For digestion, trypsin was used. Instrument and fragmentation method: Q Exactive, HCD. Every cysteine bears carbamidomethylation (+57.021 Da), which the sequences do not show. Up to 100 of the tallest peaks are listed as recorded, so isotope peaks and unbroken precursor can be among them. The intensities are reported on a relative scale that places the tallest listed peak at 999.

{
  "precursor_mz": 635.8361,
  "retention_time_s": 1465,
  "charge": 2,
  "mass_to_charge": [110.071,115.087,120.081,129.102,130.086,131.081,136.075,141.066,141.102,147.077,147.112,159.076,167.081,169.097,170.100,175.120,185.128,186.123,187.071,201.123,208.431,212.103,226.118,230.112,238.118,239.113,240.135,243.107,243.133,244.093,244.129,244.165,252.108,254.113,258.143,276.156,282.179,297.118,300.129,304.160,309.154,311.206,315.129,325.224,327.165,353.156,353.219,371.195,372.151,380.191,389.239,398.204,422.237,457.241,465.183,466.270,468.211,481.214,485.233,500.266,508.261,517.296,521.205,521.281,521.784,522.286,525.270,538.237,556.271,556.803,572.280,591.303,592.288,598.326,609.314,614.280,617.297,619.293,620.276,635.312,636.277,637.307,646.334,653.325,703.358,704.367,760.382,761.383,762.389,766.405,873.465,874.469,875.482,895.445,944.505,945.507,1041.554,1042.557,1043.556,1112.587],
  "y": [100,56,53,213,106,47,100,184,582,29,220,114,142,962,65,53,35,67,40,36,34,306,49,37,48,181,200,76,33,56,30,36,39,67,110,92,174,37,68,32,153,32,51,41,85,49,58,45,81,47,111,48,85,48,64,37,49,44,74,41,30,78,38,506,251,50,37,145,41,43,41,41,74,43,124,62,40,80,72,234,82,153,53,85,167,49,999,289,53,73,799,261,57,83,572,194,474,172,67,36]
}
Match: ASAPALGGEQLEK
Est. probability: 0.99
Also possible: nothing close
Formula: C54H91N15O20 | Precursor mass error: +0.9 ppm | Matched intensity: 73% | Bonds covered: 11 of 12 | Observed mass: 1269.658 Da | Stretches of unproven order: A1-S2
Peak annotations:
y(1)-H2O: 129.102
y(1)-NH3: 130.086
a(2): 131.081
b(2)-H2O: 141.066
int. AP-CO: 141.102
y(1): 147.112
b(2): 159.076
int. AP: 169.097
int. AP isotope: 170.100
int. AL: 185.128
int. GE: 187.071
b(3)-H2O: 212.103
b(3): 230.112
int. APA: 240.135
int. LE: 243.133
int. GGE: 244.093
y(2)-H2O: 258.143
y(2): 276.156
int. PAL: 282.179
int. GEQ-H2O: 297.118
b(4)-H2O: 309.154
int. GEQ: 315.129
b(4): 327.165
int. APAL: 353.219
int. GGEQ: 372.151
b(5)-H2O: 380.191
y(3): 389.239
b(5): 398.204
y(4)-NH3: 500.266
y(4): 517.296
y(10)^2: 521.281
y(10)^2 isotope: 521.784
y(10)^2 2nd isotope: 522.286
y(11)^2: 556.803
y(5): 646.334
y(6): 703.358
y(6) isotope: 704.367
y(7): 760.382
y(7) isotope: 761.383
y(7) 2nd isotope: 762.389
y(8): 873.465
y(8) isotope: 874.469
y(9): 944.505
y(9) isotope: 945.507
y(10): 1041.554
y(10) isotope: 1042.557
y(10) 2nd isotope: 1043.556
y(11): 1112.587